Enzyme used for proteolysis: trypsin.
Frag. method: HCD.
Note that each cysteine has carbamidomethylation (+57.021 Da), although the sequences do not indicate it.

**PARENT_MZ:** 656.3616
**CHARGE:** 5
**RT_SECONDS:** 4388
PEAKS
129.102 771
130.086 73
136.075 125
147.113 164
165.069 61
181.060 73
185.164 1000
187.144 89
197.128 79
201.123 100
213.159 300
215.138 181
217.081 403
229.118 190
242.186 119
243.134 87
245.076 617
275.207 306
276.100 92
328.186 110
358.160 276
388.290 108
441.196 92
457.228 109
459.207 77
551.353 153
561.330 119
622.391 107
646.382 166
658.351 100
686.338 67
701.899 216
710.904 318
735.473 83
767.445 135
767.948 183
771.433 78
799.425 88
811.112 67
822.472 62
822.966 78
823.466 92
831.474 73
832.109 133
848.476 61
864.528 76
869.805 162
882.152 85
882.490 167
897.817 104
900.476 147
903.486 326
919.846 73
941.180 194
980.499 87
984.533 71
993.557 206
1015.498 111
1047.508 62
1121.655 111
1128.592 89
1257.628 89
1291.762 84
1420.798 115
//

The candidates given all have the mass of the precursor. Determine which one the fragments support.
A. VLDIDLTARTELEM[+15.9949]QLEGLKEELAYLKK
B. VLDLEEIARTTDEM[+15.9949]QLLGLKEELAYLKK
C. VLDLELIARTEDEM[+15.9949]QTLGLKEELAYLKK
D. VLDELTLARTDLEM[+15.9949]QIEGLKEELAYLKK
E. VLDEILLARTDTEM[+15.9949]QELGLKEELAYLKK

VLDELTLARTDLEM[+15.9949]QIEGLKEELAYLKK, labeled D. How many b and y ions does each candidate match? 18 for A, 15 for B, 15 for C, 22 for D and 19 for E.

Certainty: 0.99
Peaks accounted for: {"129.102": "y1-H2O", "130.086": "y1-NH3", "136.075": "imm Y", "147.113": "y1", "185.164": "a2", "187.144": "internal LT-CO", "197.128": "internal LT-H2O", "201.123": "internal LD-CO", "213.159": "b2", "215.138": "internal LT", "217.081": "internal TD", "229.118": "internal LD", "242.186": "internal LK", "243.134": "internal EL", "245.076": "internal DE", "275.207": "y2", "276.100": "internal M[+15.9949]Q", "328.186": "b3", "358.160": "internal LDE", "388.290": "y3", "457.228": "b4", "459.207": "internal DELT", "551.353": "y4", "561.330": "y9(2+)", "622.391": "y5", "646.382": "y11(2+)", "701.899": "y12-H2O(2+)", "710.904": "y12(2+)", "735.473": "y6", "767.445": "y13(2+)", "767.948": "y13(2+) 13C", "822.472": "y14-H2O(2+)", "822.966": "y14-NH3(2+)", "823.466": "y14-NH3(2+) 13C", "831.474": "y14(2+)", "832.109": "y21(3+)", "869.805": "y22(3+)", "903.486": "y23(3+)", "941.180": "y24(3+)", "993.557": "y8", "1121.655": "y9", "1291.762": "y11", "1420.798": "y12"}